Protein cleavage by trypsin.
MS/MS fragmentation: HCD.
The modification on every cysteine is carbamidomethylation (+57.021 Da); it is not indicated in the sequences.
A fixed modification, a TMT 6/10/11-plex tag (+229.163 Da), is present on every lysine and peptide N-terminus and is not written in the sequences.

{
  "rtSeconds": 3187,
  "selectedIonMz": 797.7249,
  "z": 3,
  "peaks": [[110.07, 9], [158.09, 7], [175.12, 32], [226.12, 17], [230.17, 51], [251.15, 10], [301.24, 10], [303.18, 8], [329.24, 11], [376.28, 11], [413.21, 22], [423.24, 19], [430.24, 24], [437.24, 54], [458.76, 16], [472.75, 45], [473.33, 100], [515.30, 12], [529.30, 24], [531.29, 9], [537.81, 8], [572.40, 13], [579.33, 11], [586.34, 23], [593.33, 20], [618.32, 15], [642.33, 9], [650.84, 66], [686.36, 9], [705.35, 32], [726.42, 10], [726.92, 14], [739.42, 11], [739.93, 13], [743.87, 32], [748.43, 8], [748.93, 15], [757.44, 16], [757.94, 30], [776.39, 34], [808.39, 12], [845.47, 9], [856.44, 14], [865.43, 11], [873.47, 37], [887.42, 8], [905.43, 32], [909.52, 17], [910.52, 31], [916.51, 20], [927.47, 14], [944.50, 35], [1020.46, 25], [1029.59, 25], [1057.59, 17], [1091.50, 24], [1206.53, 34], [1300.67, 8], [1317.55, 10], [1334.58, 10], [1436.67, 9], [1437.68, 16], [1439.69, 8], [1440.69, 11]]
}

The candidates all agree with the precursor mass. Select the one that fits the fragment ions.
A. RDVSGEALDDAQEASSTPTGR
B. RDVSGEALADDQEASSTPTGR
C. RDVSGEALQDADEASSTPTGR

Result: C, RDVSGEALQDADEASSTPTGR. Ion types: b and y; matched: 18 for A, 18 for B and 25 for C.

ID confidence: firm
Assigned peaks:
- y1, 175.12
- y4, 430.24
- y5, 531.29
- y6, 618.32
- y7, 705.35
- y8, 776.39
- y9, 905.43
- y10, 1020.46
- y11, 1091.50
- y12, 1206.53
- y13, 1334.58
- b2^2+, 251.15
- b6, 873.47
- b6^2+, 437.24
- b7, 944.50
- b7^2+, 472.75
- b8, 1057.59
- b8^2+, 529.30
- b9^2+, 593.33
- b10, 1300.67
- b10^2+, 650.84
- b11^2+, 686.36
- b12^2+, 743.87
- b13^2+, 808.39
- b15^2+, 887.42
- y1-NH3, 158.09
- y4-NH3, 413.21
- y13-NH3, 1317.55
- b5-H2O, 726.42
- b6-NH3, 856.44
- b7-NH3, 927.47
- b10-NH3^2+, 642.33
- a6, 845.47
- a7, 916.51
- a8, 1029.59
- whole tag, 230.17